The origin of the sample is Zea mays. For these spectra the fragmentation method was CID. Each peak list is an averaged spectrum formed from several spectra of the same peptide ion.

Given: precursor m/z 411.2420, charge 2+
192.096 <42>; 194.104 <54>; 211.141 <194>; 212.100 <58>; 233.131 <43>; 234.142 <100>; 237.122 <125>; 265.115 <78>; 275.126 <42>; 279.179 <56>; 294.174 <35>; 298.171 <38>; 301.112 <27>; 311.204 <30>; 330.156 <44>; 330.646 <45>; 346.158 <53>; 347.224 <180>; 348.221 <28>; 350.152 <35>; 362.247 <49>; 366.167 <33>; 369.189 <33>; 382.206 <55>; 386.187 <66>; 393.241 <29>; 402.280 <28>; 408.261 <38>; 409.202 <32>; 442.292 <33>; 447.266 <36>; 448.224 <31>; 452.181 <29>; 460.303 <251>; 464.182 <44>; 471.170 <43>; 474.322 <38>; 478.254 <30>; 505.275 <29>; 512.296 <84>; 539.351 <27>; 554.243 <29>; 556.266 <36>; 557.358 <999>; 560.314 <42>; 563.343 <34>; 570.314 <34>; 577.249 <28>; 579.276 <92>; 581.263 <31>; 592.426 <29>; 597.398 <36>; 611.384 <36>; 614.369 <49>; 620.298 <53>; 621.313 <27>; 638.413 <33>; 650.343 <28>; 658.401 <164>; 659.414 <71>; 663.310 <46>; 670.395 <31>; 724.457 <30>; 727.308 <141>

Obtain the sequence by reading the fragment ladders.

Charge 2+ and m/z 411.2420 put the neutral mass of the precursor at 820.469 Da.

We read the y series from the C-terminus, starting from water plus a proton (19.018):
y2 234.142: +215.124 = a gap that fits K + S (order open)
y3 347.224: +113.082 = L/I
y4 460.303: +113.079 = L/I
y5 557.358: +97.055 = P
y6 658.401: +101.043 = T
Subtract the last y ion from the whole peptide (MH+): 163.08 = Y

These singly charged ions give only part of the sequence: YTPLL<gap 215.124>. Any L could be I.

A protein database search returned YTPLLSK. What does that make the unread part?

- SK: calculated 215.127, observed 215.124
The peptide's calculated mass is 820.469 Da.

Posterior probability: 0.99
Peaks accounted for:
ion	m/z
y5	557.358
y4	460.303
internal PL	211.141
y3	347.224
y6	658.401
a2	237.122
y2	234.142
b2	265.115
y6 iso1	659.414
y4-H2O	442.292
y3 iso1	348.221
y5-H2O	539.351